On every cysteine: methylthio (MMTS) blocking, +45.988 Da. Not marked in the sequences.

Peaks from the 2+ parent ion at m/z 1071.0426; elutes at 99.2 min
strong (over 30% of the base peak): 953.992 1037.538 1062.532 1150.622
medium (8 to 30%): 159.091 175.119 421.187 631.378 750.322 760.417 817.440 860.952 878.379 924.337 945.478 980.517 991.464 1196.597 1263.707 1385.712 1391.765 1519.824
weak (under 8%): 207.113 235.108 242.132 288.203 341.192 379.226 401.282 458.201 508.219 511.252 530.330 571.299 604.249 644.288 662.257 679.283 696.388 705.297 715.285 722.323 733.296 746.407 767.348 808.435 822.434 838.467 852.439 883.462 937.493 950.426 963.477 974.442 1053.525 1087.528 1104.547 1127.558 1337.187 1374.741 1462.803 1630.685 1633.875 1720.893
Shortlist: {"AYWSNGAQIIGPHDTEIIR": "99%"}
Calculated monoisotopic mass: 2140.0702 Da
Error: +0.2 ppm
Matched intensity: 82%
Bond coverage: 16 of 18
Protein: PGM_PMM_I domain-containing protein (HPBE_LOCUS8472, A0A183FM79)
Location: 155-173
Taxon: Heligmosomoides polygyrus
Fragment assignments: 159.09 Imm-W | 175.12 y(1)+ | 207.11 a(2)+ | 235.11 b(2)+ | 288.20 y(2)+ | 421.19 b(3)+ | 508.22 b(4)+ | 530.33 y(4)+ | 604.25 b(5)-H2O+ | 631.38 y(5)+ | 662.26 b(6)-NH3+ | 679.28 b(6)+ | 696.39 y(12)++ | 722.32 a(7)+ | 733.30 b(7)-NH3+ | 746.41 y(6)+ | 750.32 b(7)+ | 760.42 y(14)++ | 808.44 y(15)-H2O++ | 817.44 y(15)++ | 852.44 y(16)-NH3++ | 860.95 y(16)++ | 878.38 b(8)+ | 883.46 y(7)+ | 945.48 y(17)-NH3++ | 953.99 y(17)++ | 974.44 b(9)-NH3+ | 980.52 y(8)+ | 991.46 b(9)+ | 1037.54 y(9)+ | 1062.53 precursor-NH3++ | 1087.53 b(10)-NH3+ | 1104.55 b(10)+ | 1150.62 y(10)+ | 1263.71 y(11)+ | 1374.74 y(12)-NH3+ | 1391.77 y(12)+ | 1462.80 y(13)+ | 1519.82 y(14)+ | 1633.88 y(15)+ | 1720.89 y(16)+

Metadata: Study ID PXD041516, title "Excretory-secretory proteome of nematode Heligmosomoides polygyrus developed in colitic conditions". Sample organism: Heligmosomoides polygyrus bakeri. L4 larvae collected 6 days post infection, cultured in vitro by sex; excretory-secretory proteins trypsin digested; LC-MS/MS on LTQ Orbitrap Elite (HCD); Mascot search against NCBInr Nematoda. Protease for the digest: trypsin. The measurements were made on LTQ Orbitrap Elite.